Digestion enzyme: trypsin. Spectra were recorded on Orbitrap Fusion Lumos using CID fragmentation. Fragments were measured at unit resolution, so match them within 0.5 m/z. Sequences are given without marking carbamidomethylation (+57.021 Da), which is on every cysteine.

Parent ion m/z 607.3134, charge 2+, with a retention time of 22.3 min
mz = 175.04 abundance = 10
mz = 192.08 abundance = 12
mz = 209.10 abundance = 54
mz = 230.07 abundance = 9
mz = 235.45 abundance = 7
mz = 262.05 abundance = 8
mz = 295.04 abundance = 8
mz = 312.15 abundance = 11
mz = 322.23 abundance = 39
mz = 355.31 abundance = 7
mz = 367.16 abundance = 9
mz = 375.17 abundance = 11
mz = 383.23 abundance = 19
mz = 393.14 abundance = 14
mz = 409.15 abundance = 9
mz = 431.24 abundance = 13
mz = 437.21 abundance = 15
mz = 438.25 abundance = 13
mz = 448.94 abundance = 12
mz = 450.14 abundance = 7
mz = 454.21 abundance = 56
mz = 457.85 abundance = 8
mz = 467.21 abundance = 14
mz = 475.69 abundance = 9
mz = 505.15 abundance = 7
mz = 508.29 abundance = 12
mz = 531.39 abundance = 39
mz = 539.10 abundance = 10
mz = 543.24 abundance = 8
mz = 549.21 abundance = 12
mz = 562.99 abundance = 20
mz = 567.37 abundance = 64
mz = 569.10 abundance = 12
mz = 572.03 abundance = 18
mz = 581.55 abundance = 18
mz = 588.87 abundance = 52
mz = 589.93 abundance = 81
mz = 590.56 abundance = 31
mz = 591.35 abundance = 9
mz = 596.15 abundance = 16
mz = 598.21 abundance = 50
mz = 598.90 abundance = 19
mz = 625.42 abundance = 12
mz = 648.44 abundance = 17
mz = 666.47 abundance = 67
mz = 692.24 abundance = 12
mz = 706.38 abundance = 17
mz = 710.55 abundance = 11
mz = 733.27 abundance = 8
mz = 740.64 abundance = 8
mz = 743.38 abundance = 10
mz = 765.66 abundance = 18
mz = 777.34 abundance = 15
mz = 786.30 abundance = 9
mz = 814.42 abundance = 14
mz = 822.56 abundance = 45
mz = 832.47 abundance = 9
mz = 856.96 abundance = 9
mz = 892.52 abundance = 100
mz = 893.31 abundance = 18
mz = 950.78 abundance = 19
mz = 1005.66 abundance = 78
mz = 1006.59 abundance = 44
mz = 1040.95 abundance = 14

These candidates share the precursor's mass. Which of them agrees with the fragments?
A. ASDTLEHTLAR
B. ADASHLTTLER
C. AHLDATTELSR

The answer is C. Compare the matched b and y ions: 3 for A, 3 for B and 14 for C.

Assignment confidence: very strong, 99%
Labelled peaks:
175.04,y1
209.10,b2
262.05,y2
322.23,b3
375.17,y3
437.21,b4
508.29,b5
572.03,y10^2
598.21,prec-H2O^2
706.38,y6
777.34,y7
892.52,y8
1005.66,y9
1006.59,y9 M+1